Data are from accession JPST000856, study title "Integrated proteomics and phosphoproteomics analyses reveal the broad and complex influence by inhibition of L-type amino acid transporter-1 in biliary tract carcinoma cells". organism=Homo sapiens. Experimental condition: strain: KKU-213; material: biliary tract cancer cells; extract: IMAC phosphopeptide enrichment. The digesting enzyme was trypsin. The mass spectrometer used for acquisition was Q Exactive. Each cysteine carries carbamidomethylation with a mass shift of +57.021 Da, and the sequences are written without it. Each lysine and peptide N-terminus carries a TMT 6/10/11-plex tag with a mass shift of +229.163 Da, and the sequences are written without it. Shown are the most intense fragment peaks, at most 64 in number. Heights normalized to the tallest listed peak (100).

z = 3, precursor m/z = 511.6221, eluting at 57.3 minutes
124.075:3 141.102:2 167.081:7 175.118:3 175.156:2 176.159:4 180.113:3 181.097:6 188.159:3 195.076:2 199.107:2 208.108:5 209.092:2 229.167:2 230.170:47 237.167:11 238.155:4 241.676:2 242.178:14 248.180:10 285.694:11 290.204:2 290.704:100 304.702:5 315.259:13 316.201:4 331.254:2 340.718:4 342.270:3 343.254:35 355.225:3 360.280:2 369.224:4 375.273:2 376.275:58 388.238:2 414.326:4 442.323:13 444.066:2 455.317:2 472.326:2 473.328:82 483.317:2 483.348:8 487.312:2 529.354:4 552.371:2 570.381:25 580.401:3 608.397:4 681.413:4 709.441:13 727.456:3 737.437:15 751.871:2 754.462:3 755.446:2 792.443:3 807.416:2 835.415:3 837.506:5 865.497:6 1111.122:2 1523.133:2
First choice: LVS[Phospho]PEQPPK
Estimated probability: 0.99
Modified residues: phosphorylation on S3
Molecular formula: C61[13C]8H116N13[15N]2O21P
Precursor neutral mass: 1531.844 Da
Order not shown by the fragments: S3-E5
Peak labels: 376.275 (y1 +K); 473.328 (y2 +P); 237.167 (y2++); 570.381 (y3 +P); 285.694 (y3++); 343.254 (b1 +L); 442.323 (b2 +V); 835.415 (b5 +S[Phospho]PE); 455.317 (y2-H2O); 552.371 (y3-H2O); 681.413 (y4-NH3); 608.397 (b4-H3PO4); 737.437 (b5-H3PO4); 865.497 (b6-H3PO4); 315.259 (a1); 414.326 (a2); 807.416 (a5); 230.170 (cleaved tag)